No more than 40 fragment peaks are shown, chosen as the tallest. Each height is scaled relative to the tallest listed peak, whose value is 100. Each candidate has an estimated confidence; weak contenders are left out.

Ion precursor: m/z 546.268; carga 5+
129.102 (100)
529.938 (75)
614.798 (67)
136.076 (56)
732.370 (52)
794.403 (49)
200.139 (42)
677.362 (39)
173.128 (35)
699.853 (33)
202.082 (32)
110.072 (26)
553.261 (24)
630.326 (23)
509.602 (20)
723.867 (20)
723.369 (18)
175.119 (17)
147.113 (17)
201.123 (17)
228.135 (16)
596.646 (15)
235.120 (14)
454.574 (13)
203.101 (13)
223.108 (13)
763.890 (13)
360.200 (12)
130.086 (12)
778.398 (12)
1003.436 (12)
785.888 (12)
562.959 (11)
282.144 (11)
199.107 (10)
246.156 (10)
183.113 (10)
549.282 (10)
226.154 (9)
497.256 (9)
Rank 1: NLTEQNSYSNIPHEGKHTPLYER
Confidence in the match: 60%
Marked peaks:
110.072  imm(H)
136.076  imm(Y)
175.119  y1
200.139  a2
228.135  b2
282.144  y4-NH3++
549.282  PHEGK internal
677.362  y5
723.369  y12-H2O++
723.867  y12-NH3++
732.370  y12++

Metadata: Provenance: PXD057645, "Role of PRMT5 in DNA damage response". The sample material stems from Homo sapiens. The study examines PRMT5, a symmetric arginine dimethyltransferase, and its interacting nuclear and mitochondrial proteins in human cells, and evaluates arginine methylation of these partners. The sample: treatment: untreated. Peptides were generated by digestion with trypsin. Setup: Orbitrap Exploris 240, HCD.